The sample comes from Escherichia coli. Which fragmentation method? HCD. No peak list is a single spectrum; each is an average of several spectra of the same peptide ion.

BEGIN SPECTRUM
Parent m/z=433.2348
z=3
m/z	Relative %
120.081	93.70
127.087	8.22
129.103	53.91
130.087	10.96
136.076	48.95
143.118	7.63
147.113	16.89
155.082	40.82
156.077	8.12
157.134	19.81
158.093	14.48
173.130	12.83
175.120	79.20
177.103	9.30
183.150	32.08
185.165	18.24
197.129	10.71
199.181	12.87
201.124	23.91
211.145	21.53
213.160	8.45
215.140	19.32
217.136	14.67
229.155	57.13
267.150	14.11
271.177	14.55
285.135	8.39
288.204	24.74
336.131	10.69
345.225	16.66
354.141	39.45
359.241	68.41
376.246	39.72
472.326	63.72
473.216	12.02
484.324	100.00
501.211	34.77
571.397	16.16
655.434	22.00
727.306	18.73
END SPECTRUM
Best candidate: TDHFPEVLALR
Reliability: very strong
Modified residues: none | Calculated mass: 1296.6826 Da | Intensity explained: 46% | Bonds covered: 7 of 10 | Order not fixed by the main ion series: T1-H3, P5-E6
Assignments: imm. F (120.081); y1 (175.120); y3 (359.241); y4 (472.326); b3 (354.141); b4 (501.211); y2 (288.204); b6 (727.306); internal VL-CO (185.165); y5 (571.397); y2-NH3 (271.177); y1-NH3 (158.093); a4 (473.216); b3-H2O (336.131); internal VL (213.160); internal HF (285.135)